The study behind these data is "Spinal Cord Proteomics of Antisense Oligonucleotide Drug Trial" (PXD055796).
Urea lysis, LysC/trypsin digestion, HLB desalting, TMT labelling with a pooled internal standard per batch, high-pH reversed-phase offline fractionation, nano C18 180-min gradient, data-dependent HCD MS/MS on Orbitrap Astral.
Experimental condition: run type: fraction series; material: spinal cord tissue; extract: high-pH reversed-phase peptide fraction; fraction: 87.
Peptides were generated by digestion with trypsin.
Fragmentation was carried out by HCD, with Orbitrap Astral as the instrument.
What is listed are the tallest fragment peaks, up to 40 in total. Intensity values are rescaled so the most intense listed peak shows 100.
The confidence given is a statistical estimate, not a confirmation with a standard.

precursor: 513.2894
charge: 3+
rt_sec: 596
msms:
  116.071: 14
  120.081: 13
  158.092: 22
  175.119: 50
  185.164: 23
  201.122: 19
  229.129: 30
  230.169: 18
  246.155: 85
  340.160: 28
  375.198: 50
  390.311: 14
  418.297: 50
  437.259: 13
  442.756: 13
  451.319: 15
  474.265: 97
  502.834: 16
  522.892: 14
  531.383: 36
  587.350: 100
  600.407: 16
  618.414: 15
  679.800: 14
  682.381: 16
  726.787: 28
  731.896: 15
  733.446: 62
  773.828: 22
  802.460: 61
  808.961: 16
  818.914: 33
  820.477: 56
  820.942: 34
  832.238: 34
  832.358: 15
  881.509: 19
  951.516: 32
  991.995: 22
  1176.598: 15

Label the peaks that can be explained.
y5: 587.350
y4: 474.265
y2: 246.155
b4: 733.446
b5-18: 802.460
b5: 820.477
y3: 375.198
y1: 175.119
b1: 418.297
b2: 531.383
b6: 951.516
y2-17: 229.129
y1-17: 158.092
LS internal: 201.122
b3-18: 600.407
b3: 618.414

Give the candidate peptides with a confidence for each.
[TMTpro]-LLSDSMLVEAR
Posterior probability: 99%

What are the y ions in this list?
y1, y2, y3, y4 and y5.

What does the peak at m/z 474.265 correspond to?
At m/z 474.265: y4, corresponding to the last 4 residues (VEAR), charge 1+.

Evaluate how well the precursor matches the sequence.
A theoretical m/z of 513.2908 puts the error at -2.8 ppm.